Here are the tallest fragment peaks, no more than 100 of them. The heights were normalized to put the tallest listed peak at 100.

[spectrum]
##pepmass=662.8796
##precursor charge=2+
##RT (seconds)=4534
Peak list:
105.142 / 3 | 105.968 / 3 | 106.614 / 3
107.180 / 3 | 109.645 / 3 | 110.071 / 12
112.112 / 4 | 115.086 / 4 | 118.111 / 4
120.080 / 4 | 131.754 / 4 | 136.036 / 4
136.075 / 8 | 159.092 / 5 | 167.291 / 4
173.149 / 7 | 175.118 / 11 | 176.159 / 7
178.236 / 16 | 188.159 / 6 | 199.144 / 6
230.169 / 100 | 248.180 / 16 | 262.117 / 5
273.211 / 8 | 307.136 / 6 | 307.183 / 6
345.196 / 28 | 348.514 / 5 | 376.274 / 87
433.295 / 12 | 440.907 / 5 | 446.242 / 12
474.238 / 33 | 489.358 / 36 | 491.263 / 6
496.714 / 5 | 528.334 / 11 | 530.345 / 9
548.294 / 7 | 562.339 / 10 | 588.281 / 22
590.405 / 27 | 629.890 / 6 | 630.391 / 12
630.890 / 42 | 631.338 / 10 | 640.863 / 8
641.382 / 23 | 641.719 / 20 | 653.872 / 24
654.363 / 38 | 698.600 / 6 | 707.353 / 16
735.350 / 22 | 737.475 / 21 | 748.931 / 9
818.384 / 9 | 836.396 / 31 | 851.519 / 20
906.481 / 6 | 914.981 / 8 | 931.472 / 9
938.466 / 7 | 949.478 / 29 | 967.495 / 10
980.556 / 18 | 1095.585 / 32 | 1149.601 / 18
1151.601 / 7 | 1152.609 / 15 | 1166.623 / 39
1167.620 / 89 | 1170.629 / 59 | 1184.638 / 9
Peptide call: (+229.16)-DENFTLK(+229.16) [0.99]
Modified residues: a TMT 6/10/11-plex tag on the N-terminus and a TMT 6/10/11-plex tag on K7
Chemical formula: C54[13C]8H99N11[15N]2O18
Monoisotopic mass: 1323.7440 Da
Precursor error: +0.5 ppm
Share of listed intensity explained: 47%
Bonds covered: 6 of 6
Protein: Peptidyl-prolyl cis-trans isomerase (PPIF, A0ABI7Z3F0)
Specificity: one end was not made by the enzyme
Residues the ladder does not order: none
Peaks accounted for: 230.169 (intact tag), 376.274 (y1), 654.363 (p-NH3(2+)), 489.358 (y2), 474.238 (b2), 836.396 (b5), 949.478 (b6), 345.196 (b1), 590.405 (y3), 653.872 (p-H2O(2+)), 735.350 (b4), 588.281 (b3), 737.475 (y4), 851.519 (y5), 980.556 (y6), 707.353 (a4), 446.242 (a2), 818.384 (b5-H2O), 931.472 (b6-H2O), 120.080 (immonium F)

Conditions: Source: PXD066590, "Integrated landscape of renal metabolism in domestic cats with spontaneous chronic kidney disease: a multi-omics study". Sample: Felis catus. Experimental condition: material: kidney cortex. Enzymatic digestion was performed using trypsin. The instrument used was Orbitrap Fusion Lumos.